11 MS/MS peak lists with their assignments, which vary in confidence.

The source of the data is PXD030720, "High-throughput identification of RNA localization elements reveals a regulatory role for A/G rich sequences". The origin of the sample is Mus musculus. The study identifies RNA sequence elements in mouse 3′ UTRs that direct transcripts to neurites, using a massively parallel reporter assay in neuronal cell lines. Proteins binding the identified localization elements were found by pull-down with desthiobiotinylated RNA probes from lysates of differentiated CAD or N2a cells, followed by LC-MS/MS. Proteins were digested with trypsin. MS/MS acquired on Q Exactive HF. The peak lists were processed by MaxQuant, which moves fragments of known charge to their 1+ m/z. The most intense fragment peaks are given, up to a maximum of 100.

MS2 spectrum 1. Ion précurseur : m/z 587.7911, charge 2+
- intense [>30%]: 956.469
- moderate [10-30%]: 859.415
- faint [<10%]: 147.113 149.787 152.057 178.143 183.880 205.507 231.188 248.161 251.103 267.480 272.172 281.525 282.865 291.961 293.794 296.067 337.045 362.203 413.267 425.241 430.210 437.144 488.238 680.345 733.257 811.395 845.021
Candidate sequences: {"FAPPAESGSPSK": "35%"}
Labelled peaks:
| m/z | ion |
|---|---|
| 147.113 | y1+ |
| 430.210 | y9++ |
| 859.415 | y9+ |
| 956.469 | y10+ |

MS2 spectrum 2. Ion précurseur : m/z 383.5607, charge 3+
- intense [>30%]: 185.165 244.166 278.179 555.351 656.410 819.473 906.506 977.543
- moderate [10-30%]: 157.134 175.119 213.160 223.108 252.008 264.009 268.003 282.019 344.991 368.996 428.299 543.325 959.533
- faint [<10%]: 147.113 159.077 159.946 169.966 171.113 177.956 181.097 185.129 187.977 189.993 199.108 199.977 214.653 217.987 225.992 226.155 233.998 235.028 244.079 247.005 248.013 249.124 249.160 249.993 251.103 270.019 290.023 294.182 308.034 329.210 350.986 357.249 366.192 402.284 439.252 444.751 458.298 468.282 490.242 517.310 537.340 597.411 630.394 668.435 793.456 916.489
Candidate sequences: {"TLEHLPIPTK": "35%", "TLEHLPITPK": "10%"}
The peaks leave doubt about the order of one residue pair.
Labelled peaks (best match):
| m/z | ion |
|---|---|
| 147.113 | y1+ |
| 278.179 | y5++ |
| 458.298 | y4+ |
| 537.340 | y5-H2O+ |
| 555.351 | y5+ |
| 668.435 | y6+ |

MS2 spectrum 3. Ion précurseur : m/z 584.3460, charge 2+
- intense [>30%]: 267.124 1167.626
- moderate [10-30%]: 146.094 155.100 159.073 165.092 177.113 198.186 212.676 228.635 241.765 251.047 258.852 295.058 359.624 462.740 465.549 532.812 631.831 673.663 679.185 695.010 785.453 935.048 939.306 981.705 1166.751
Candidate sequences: unidentified

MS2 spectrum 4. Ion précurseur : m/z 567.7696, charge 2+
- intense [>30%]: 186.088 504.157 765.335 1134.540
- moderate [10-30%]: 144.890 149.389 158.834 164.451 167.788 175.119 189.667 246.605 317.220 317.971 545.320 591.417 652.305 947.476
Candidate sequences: not identified

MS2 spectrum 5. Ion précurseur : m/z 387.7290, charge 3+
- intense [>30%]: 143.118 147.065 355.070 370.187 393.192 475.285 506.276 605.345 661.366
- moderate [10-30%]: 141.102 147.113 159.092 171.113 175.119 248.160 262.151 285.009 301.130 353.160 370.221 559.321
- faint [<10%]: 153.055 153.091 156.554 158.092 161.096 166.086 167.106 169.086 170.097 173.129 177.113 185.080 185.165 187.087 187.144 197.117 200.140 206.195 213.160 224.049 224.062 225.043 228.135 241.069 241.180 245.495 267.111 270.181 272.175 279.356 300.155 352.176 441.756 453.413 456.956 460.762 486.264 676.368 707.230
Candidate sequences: no peptide assigned

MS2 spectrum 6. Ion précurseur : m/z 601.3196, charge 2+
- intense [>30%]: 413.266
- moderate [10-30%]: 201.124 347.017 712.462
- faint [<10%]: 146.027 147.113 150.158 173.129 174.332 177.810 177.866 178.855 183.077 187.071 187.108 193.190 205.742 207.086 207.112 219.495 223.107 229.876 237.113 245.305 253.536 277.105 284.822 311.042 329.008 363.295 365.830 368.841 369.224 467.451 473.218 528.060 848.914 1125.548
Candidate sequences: not identified

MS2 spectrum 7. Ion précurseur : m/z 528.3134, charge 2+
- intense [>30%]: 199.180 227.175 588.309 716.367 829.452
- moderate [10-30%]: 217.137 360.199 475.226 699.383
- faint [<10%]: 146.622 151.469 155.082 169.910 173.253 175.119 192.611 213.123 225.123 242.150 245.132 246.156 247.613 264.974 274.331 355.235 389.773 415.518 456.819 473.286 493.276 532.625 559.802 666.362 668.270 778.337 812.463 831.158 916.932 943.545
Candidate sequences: no reliable match

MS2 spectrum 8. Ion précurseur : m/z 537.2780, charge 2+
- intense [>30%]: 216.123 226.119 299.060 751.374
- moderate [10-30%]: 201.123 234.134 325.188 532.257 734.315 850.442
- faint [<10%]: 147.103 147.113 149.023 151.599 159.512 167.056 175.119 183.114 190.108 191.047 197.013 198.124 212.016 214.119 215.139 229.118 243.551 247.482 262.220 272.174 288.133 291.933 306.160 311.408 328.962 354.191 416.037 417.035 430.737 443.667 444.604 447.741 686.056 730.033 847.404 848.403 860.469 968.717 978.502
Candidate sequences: no peptide assigned

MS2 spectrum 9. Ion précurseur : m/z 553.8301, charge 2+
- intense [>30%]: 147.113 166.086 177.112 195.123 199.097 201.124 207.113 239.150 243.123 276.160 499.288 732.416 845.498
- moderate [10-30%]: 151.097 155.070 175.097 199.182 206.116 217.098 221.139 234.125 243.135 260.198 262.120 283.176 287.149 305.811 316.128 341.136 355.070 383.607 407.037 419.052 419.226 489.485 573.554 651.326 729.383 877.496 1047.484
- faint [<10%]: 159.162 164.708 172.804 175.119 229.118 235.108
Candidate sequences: no confident match

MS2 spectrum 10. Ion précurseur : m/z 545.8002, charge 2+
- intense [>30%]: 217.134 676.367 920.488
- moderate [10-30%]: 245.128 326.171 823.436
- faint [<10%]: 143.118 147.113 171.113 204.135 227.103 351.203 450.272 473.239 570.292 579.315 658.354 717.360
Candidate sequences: no reliable match

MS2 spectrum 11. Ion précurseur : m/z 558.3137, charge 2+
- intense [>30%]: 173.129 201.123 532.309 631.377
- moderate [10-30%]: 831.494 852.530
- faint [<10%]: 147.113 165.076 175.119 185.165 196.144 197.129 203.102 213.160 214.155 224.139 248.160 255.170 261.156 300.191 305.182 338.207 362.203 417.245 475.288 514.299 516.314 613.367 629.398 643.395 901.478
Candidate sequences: unassigned